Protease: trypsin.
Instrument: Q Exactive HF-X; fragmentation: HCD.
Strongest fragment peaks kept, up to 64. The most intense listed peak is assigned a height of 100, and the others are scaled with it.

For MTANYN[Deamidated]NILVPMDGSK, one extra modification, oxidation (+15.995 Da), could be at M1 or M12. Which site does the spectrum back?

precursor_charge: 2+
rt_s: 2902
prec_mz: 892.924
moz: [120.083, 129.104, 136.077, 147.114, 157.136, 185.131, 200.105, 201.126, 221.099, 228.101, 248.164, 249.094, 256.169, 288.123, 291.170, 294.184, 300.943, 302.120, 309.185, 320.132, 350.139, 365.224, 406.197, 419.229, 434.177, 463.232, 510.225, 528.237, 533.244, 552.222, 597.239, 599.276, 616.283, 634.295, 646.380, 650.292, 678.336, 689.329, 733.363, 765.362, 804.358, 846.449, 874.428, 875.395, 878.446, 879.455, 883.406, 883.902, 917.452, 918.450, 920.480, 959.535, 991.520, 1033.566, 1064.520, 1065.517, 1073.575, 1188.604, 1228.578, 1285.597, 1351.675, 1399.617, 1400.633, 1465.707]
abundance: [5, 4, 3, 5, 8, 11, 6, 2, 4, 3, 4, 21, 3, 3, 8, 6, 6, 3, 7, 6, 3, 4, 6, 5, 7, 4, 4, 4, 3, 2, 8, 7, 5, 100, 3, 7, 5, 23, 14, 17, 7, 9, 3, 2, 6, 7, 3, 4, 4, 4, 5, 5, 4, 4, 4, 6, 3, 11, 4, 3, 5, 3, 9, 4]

The observation of b2+ at 249.094, y6+ at 634.295 and y7+ at 733.363 is consistent with M1 and inconsistent with M12. Result: site M1, M[Oxidation]TANYN[Deamidated]NILVPMDGSK.

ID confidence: fairly high, 90%
Not ruled out: M[Oxidation]TANYNN[Deamidated]ILVPMDGSK, very low, 10%
Assignments (best match):
- 129.104: y1-H2O+
- 136.077: immonium Y
- 147.114: y1+
- 221.099: a2+
- 249.094: b2+
- 291.170: y3+
- 302.120: b3-H2O+
- 320.132: b3+
- 406.197: y4+
- 434.177: b4+
- 533.244: b5-CH4SO+
- 597.239: b5+
- 616.283: y6-H2O+
- 634.295: y6+
- 733.363: y7+
- 846.449: y8+
- 875.395: b8-CH4SO+
- 959.535: y9+
- 1073.575: y10+
- 1188.604: y11+
- 1351.675: y12+
- 1465.707: y13+